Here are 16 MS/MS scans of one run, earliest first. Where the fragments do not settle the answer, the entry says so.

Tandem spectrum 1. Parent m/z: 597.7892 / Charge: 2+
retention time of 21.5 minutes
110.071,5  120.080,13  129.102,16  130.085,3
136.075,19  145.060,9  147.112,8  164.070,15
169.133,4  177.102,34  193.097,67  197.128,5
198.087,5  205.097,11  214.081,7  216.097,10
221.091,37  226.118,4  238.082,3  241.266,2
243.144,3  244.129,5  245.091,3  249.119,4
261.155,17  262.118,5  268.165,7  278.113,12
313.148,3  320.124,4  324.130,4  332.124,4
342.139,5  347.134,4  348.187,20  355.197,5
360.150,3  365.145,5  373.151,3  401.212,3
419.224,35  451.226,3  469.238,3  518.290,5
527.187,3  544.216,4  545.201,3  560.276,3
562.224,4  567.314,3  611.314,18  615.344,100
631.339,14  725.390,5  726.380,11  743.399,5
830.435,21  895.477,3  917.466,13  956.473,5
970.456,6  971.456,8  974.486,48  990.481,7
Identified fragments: nothing assigned
Candidate: none found

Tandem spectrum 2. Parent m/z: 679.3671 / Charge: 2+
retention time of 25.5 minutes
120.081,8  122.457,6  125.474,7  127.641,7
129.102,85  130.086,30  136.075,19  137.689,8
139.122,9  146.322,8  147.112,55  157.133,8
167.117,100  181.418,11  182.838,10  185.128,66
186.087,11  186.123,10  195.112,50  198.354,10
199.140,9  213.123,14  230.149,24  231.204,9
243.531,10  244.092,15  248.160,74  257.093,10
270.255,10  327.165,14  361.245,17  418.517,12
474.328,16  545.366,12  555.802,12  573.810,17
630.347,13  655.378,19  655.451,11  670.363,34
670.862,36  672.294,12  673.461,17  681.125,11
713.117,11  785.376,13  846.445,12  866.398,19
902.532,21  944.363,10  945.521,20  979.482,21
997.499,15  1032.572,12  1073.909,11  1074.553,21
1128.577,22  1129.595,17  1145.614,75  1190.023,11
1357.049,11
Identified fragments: {"147.11": "y1 +K", "248.16": "y2 +T", "361.25": "y3 +I", "474.33": "y4 +L", "545.37": "y5 +A", "673.46": "y6 +K", "902.53": "y8 +ND", "1145.61": "y10 +NE", "213.12": "b2 +[Acetyl]-GL", "327.17": "b3 +N", "997.50": "b9", "129.10": "y1-H2O", "130.09": "y1-NH3", "230.15": "y2-H2O", "655.45": "y6-H2O", "1128.58": "y10-NH3", "195.11": "b2-H2O", "866.40": "b8-H2O", "979.48": "b9-H2O", "185.13": "a2", "670.36": "p-H2O++", "670.86": "p-NH3++", "244.09": "int(NE)"}
Candidate: [Acetyl]-GLNENDKALITK
ID confidence: 85%
Molecular formula: C58H100N16O21

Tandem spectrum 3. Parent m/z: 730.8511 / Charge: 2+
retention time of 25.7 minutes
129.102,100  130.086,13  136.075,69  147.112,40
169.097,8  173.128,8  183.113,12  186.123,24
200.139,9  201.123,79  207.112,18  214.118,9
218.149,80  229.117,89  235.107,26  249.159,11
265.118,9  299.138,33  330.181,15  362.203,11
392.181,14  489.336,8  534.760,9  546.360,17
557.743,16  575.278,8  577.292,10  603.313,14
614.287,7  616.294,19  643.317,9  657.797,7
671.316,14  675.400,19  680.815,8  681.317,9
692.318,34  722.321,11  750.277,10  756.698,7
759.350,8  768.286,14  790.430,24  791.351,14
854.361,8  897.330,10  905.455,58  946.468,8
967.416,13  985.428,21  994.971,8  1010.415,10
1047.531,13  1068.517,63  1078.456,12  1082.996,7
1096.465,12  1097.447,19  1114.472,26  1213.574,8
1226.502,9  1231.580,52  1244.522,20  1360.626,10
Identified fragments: {"147.11": "y1 +K", "489.34": "y4 +KTL", "546.36": "y5 +G", "675.40": "y6 +E", "790.43": "y7 +D", "905.46": "y8 +D", "1068.52": "y9 +Y", "534.76": "y9++", "1231.58": "y10 +Y", "616.29": "y10++", "1360.63": "y11 +E", "680.82": "y11++", "229.12": "b2 +VE", "392.18": "b3 +Y", "129.10": "y1-H2O", "130.09": "y1-NH3", "1213.57": "y10-H2O", "201.12": "a2", "186.12": "int(GK)", "136.08": "immonium Y", "681.32": "y11++ iso1"}
Candidate: VEYYDDEGKTLK with an M+1 precursor
ID confidence: 99%
Molecular formula: C65H98N14O24

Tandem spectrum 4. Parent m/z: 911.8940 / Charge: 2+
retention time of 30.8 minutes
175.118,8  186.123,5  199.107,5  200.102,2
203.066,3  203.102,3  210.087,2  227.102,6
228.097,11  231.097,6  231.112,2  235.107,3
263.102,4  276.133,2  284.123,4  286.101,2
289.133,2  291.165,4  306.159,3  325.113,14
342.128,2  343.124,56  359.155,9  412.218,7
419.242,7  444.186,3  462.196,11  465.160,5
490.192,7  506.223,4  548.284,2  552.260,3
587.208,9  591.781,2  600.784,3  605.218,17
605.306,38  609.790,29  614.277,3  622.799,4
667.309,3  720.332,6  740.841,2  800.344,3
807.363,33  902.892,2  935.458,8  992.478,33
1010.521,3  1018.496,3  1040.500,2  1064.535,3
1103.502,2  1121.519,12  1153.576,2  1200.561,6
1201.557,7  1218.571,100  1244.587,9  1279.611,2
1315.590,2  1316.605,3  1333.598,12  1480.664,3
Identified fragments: {"175.12": "y1 +R", "306.16": "y2 +M", "419.24": "y3 +I", "548.28": "y4 +E", "605.31": "y5 +G", "720.33": "y6 +D", "807.36": "y7 +S", "935.46": "y8 +K", "992.48": "y9 +G", "1121.52": "y10 +E", "1218.57": "y11 +P", "609.79": "y11++", "1333.60": "y12 +D", "667.31": "y12++", "1480.66": "y13 +F", "740.84": "y13++", "228.10": "b3 +[Delta:H(2)C(2)]-GGS", "343.12": "b4 +D", "490.19": "b5 +F", "605.22": "b6 +D", "289.13": "y2-NH3", "1103.50": "y10-H2O", "552.26": "y10-H2O++", "1200.56": "y11-H2O", "1201.56": "y11-NH3", "600.78": "y11-H2O++", "1315.59": "y12-H2O", "210.09": "b3-H2O", "325.11": "b4-H2O", "587.21": "b6-H2O", "200.10": "a3", "462.20": "a5", "902.89": "p-H2O++", "186.12": "int(GK)", "199.11": "int(PE-CO)", "203.07": "int(SD)", "227.10": "int(PE)", "235.11": "int(DF-CO)", "263.10": "int(DF)", "284.12": "int(PEG)", "342.13": "int(DPE)", "412.22": "int(PEGK)", "465.16": "int(SDFD)", "614.28": "int(PEGKSD)"}
Candidate: [Delta:H(2)C(2)]-GGSDFDPEGKSDGEIMR
ID confidence: 90%

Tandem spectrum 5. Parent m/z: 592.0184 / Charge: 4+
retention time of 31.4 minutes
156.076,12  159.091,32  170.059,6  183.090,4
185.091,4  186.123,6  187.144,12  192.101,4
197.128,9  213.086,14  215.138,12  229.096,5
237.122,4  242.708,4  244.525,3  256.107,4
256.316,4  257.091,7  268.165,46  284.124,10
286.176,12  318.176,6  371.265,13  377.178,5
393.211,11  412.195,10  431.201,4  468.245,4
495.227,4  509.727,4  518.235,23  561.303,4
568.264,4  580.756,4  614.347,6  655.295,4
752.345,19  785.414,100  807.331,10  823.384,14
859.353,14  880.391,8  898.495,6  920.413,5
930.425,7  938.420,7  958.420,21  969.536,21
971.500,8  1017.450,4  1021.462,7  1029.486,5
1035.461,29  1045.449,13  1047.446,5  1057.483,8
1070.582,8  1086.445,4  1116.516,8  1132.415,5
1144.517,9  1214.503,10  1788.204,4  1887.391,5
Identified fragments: {"156.08": "y1 +H", "431.20": "y3 +FQ", "568.26": "y4 +H", "655.30": "y5 +S", "752.35": "y6 +P", "823.38": "y7 +A", "412.20": "y7++", "938.42": "y8 +D", "1035.46": "y9 +P", "518.24": "y9++", "1017.45": "y9-H2O", "509.73": "y9-NH3++", "1116.52": "y10-H2O", "256.11": "b2-H2O", "1086.45": "b10-NH3", "1214.50": "b12-NH3", "284.12": "int(PDA)", "159.09": "immonium W"}
Candidate: WSVSGDREDAAGVPDAPSHFQH
ID confidence: 90%
Molecular formula: C102H145N31O35

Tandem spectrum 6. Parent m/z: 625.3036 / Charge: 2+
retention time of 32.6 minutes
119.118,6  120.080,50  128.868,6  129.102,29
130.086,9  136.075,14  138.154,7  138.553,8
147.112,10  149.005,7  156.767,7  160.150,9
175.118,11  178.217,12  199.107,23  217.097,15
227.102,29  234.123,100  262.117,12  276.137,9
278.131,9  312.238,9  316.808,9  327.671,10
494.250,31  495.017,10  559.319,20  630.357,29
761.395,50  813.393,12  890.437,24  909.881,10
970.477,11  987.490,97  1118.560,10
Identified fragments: {"147.11": "y1 +K", "559.32": "y5", "630.36": "y6 +A", "761.40": "y7 +M", "890.44": "y8 +E", "987.49": "y9 +P", "494.25": "y9++", "262.12": "b2 +NF", "129.10": "y1-H2O", "130.09": "y1-NH3", "234.12": "a2", "199.11": "int(PE-CO)", "227.10": "int(PE)", "120.08": "immonium F"}
Candidate: NFPEMAGQNLK with an M+1 precursor
ID confidence: 99%
Molecular formula: C54H85N15O17S

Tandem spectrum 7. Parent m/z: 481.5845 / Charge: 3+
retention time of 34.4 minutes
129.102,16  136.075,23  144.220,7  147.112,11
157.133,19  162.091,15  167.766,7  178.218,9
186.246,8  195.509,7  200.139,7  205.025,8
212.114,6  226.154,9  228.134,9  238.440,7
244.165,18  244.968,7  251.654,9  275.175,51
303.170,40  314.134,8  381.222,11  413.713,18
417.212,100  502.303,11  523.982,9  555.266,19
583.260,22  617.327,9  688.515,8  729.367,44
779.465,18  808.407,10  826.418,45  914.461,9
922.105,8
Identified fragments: {"147.11": "y1 +K", "244.17": "y2 +P", "381.22": "y3 +H", "729.37": "y6 +GYQ", "826.42": "y7 +P", "413.71": "y7++", "303.17": "b2 +[Delta:H(2)C(2)]-LY", "417.21": "b3 +N", "617.33": "b5 +IS", "129.10": "y1-H2O", "226.15": "y2-H2O", "275.18": "a2", "200.14": "int(NI-CO)", "228.13": "int(NI)", "583.26": "int(PGYQH)", "136.08": "immonium Y"}
Candidate: [Delta:H(2)C(2)]-LYNISPGYQHPK
ID confidence: 90%

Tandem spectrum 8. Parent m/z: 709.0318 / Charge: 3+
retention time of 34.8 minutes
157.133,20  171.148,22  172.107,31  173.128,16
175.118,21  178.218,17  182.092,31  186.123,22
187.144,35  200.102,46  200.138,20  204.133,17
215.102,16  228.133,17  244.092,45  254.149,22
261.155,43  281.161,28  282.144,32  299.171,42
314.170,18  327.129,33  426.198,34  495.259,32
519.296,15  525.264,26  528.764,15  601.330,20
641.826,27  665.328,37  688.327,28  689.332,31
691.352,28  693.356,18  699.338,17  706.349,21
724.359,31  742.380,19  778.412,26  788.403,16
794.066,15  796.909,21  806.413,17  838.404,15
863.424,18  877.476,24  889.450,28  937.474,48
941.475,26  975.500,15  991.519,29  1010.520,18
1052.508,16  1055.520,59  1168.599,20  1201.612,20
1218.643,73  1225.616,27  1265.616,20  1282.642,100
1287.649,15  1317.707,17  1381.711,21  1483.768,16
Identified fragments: {"261.16": "y2 +NK", "665.33": "y5 +M[Oxidation]EK", "778.41": "y6 +L", "941.48": "y7 +Y", "1055.52": "y8 +N", "1168.60": "y9 +I", "1225.62": "y10 +G", "1282.64": "y11 +G", "641.83": "y11++", "1381.71": "y12 +V", "863.42": "y15++ +DQT", "200.10": "b2 +QA", "299.17": "b3 +V", "601.33": "y5-CH4SO", "877.48": "y7-CH4SO", "991.52": "y8-CH4SO", "1218.64": "y11-CH4SO", "1265.62": "y11-NH3", "1317.71": "y12-CH4SO", "796.91": "y14-H2O++", "182.09": "b2-H2O", "281.16": "b3-H2O", "282.14": "b3-NH3", "495.26": "b5-H2O", "724.36": "b7-H2O", "937.47": "b10-H2O", "172.11": "a2", "200.14": "int(IN-CO)", "215.10": "int(VD)", "228.13": "int(IN)", "244.09": "int(DQ)", "314.17": "int(VVD)"}
Candidate: QAVVDQTVGGINYLM[Oxidation]EKNK with an M+2 precursor
ID confidence: 99%
Molecular formula: C91H151N25O31S

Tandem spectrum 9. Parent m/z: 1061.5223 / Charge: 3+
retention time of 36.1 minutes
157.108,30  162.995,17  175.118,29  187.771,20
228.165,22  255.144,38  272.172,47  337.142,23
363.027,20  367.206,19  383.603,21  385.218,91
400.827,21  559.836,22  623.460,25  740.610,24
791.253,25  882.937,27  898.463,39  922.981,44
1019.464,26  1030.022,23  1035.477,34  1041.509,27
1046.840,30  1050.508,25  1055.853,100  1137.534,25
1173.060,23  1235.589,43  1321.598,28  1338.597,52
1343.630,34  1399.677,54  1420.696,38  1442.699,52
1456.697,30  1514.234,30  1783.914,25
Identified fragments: {"175.12": "y1 +R", "272.17": "y2 +P", "1035.48": "y10", "1338.60": "y12 +W[Oxidation]T", "1235.59": "y22++", "1399.68": "y25++ +ITN", "385.22": "b3 +RLD", "898.46": "b8", "922.98": "b16++", "157.11": "y1-H2O", "255.14": "y2-NH3", "1321.60": "y12-NH3", "367.21": "b3-H2O", "1055.85": "p-NH3+++"}
Candidate: RLDITNANYQTEVLGRW[Oxidation]TGPGSTNSYPR
ID confidence: 35%
Runners-up: RLDITNANYQTEVLGRWTGP[Oxidation]GSTNSYPR - 5%

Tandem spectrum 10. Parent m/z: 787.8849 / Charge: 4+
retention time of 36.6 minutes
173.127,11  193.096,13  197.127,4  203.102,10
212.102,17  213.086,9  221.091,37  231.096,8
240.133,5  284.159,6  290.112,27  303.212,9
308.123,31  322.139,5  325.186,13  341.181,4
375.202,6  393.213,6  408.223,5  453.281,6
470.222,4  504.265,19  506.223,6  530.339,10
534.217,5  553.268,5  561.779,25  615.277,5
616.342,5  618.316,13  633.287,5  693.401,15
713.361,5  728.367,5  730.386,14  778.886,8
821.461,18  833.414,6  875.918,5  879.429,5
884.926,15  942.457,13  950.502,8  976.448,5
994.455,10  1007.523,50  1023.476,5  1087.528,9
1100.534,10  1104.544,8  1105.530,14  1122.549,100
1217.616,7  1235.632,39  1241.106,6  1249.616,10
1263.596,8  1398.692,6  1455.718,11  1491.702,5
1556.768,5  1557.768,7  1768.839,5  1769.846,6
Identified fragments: {"303.21": "y2 +RK", "530.34": "y4 +NI", "693.40": "y5 +Y", "821.46": "y6 +Q", "950.50": "y7 +E", "1007.52": "y8 +G", "504.27": "y8++", "1122.55": "y9 +N[Deamidated]", "561.78": "y9++", "1235.63": "y10 +L", "618.32": "y10++", "1398.69": "y11 +Y", "1455.72": "y12 +G", "728.37": "y12++", "1556.77": "y13 +T", "778.89": "y13++", "1768.84": "y15 +PD", "884.93": "y15++", "1023.48": "y17++ +YN", "1087.53": "y18++ +K", "1249.62": "y21++ +PNI", "833.41": "y21+++", "221.09": "b2 +YG", "308.12": "b3 +S", "875.92": "b16++", "1104.54": "y9-H2O", "1105.53": "y9-NH3", "553.27": "y9-NH3++", "1217.62": "y10-H2O", "1241.11": "y21-NH3++", "290.11": "b3-H2O", "633.29": "b6-H2O", "193.10": "a2", "203.10": "int(TE-CO)", "212.10": "int(PN)", "213.09": "int(PD)", "231.10": "int(TE)", "322.14": "int(TGY)", "325.19": "int(PNI)", "453.28": "int(PNIK)", "534.22": "int(PDTGY)", "616.34": "int(PNIKY)", "730.39": "int(PNIKYN)", "1557.77": "y13 iso1", "1769.85": "y15 iso1"}
Candidate: YGSLTEPNIKYNPDTGYLN[Deamidated]GEQYNIRK
ID confidence: 99%
Molecular formula: C140H210N36O47

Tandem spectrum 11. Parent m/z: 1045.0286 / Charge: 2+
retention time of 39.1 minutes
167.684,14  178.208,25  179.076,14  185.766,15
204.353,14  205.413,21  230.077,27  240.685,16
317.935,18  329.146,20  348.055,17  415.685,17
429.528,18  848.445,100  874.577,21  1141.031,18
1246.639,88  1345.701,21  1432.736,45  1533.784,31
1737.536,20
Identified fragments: {"848.45": "y8", "1246.64": "y13", "1345.70": "y14 +V", "1432.74": "y15 +S", "1533.78": "y16 +T", "230.08": "b2 +DN", "329.15": "b3 +V"}
Candidate: DNVNLTSVGGNAVPTTSSISR
ID confidence: 90%
Molecular formula: C85H145N27O34

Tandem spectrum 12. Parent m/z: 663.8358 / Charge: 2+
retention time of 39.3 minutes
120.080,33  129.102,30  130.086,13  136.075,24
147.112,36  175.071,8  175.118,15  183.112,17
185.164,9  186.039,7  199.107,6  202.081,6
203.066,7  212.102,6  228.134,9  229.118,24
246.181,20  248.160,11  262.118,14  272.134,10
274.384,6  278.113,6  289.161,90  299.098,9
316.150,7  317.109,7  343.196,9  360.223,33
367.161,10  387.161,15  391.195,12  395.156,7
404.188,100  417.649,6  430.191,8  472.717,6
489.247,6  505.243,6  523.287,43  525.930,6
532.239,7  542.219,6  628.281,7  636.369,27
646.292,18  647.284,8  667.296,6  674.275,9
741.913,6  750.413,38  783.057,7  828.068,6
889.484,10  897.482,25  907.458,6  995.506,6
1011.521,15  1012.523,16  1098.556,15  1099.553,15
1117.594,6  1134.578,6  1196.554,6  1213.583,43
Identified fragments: {"147.11": "y1 +K", "246.18": "y2 +V", "360.22": "y3 +N", "523.29": "y4 +Y", "636.37": "y5 +L", "750.41": "y6 +N", "897.48": "y7 +F", "1011.52": "y8 +N", "1098.56": "y9 +S", "1213.58": "y10 +N[Deamidated]", "229.12": "b2 +LN[Deamidated]", "316.15": "b3 +S", "430.19": "b4 +N", "129.10": "y1-H2O", "130.09": "y1-NH3", "343.20": "y3-NH3", "1196.55": "y10-NH3", "674.28": "b6-NH3", "175.07": "int(N[Deamidated]S-CO)", "202.08": "int(SN)", "203.07": "int(N[Deamidated]S)", "228.13": "int(NL)", "262.12": "int(NF)", "278.11": "int(YN)", "299.10": "int(N[Deamidated]SN-H2O)", "317.11": "int(N[Deamidated]SN)", "391.20": "int(NLY)", "489.25": "int(NFNL)", "505.24": "int(NLYN)", "120.08": "immonium F", "136.08": "immonium Y", "1012.52": "y8 iso1", "1099.55": "y9 iso1"}
Candidate: LN[Deamidated]SNFNLYNVK
ID confidence: 99%
Molecular formula: C60H91N15O19

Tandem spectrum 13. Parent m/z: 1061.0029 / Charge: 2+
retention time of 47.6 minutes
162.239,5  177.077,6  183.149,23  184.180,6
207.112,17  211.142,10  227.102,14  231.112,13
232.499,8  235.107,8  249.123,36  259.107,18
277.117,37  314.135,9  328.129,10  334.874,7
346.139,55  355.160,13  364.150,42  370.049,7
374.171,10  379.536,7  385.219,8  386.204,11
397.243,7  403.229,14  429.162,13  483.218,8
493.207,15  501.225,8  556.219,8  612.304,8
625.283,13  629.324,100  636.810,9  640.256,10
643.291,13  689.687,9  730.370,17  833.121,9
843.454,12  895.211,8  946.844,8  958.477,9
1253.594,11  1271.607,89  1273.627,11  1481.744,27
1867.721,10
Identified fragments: {"403.23": "y3 +QQK", "629.32": "y5 +PE", "730.37": "y6 +T", "843.45": "y7 +L", "958.48": "y8 +D", "1271.61": "y11 +PTD", "1481.74": "y13 +PI", "277.12": "b2 +[Acetyl]-AY", "364.15": "b3 +S", "640.26": "b5 +FE", "385.22": "y3-H2O", "386.20": "y3-NH3", "1253.59": "y11-H2O", "259.11": "b2-H2O", "346.14": "b3-H2O", "493.21": "b4-H2O", "249.12": "a2", "183.15": "int(PI-CO)", "207.11": "int(SF-CO)", "211.14": "int(PI)", "227.10": "int(EP)", "235.11": "int(SF)", "314.14": "int(PTD)", "355.16": "int(PEQ)", "374.17": "int(FEP)", "429.16": "int(PTDD)", "483.22": "int(PEQQ)", "643.29": "int(PTDDLT)"}
Candidate: [Acetyl]-AYSFEPIPTDDLTPEQQK
ID confidence: 90%
Molecular formula: C95H141N21O34

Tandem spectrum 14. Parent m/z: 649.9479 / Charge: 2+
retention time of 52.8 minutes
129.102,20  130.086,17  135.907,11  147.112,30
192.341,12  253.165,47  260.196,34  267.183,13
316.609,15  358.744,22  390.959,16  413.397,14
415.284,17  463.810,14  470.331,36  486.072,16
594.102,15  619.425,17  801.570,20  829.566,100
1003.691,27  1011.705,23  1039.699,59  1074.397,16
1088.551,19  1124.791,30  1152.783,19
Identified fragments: {"147.11": "y1 +K", "260.20": "y2 +L", "470.33": "y4 +PL", "1003.69": "y9", "619.43": "b5", "358.74": "b6++ +P", "829.57": "b7 +L", "415.28": "b7++", "463.81": "b8++ +P", "1039.70": "b9 +L", "1152.78": "b10 +L", "129.10": "y1-H2O", "130.09": "y1-NH3", "801.57": "a7", "1011.71": "a9", "1124.79": "a10"}
Candidate: [Delta:H(2)C(2)]-IRPLLPLPLLK
ID confidence: 60%

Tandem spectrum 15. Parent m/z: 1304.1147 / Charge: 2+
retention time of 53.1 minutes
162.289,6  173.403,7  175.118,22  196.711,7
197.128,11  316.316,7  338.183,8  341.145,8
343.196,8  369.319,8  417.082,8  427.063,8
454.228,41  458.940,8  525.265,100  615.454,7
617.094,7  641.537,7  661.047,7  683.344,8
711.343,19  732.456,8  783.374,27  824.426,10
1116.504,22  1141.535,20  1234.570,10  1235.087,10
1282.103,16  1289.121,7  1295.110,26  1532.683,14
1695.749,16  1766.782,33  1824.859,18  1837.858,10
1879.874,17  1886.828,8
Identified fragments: {"175.12": "y1 +R", "338.18": "y2 +Y", "783.37": "y6", "1116.50": "y9 +GFE", "1141.54": "y18++", "1234.57": "y20++ +GE", "197.13": "b2 +[Delta:H(2)C(2)]-IG", "454.23": "b4 +EQ", "525.27": "b5 +A", "711.34": "b6 +W", "824.43": "b7 +I", "1824.86": "b15", "1532.68": "y12-NH3", "1695.75": "y13-NH3", "1766.78": "y14-NH3", "1879.87": "y15-NH3", "683.34": "a6", "1295.11": "p-H2O++"}
Candidate: [Delta:H(2)C(2)]-IGEQAWIAYYNRGFEAWTSYR
ID confidence: 90%

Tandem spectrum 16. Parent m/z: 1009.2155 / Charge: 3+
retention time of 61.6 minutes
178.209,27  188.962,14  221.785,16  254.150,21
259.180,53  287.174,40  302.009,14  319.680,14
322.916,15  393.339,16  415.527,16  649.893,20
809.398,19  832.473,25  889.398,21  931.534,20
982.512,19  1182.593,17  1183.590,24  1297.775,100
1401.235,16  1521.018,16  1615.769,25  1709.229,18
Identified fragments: {"832.47": "y7", "931.53": "y8 +V", "1297.78": "y12", "287.17": "b2 +[Delta:H(2)C(2)]-FL", "982.51": "b8", "1182.59": "b10 +AE", "1615.77": "b14", "259.18": "a2", "254.15": "int(PGV)", "1183.59": "b10 iso1"}
Candidate: [Delta:H(2)C(2)]-FLSQPFHVAEQFTGIPGVLVDIKDTIK
ID confidence: 35%

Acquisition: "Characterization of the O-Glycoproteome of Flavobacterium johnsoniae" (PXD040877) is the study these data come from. Organism(s): Flavobacterium johnsoniae UW101. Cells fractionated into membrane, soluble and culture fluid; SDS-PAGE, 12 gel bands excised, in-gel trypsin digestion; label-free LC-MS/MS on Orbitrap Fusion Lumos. Recorded for this sample: strain: UW101; extract: SDS-PAGE gel bands, trypsin digest. Protein cleavage by trypsin. Run on Orbitrap Fusion Lumos.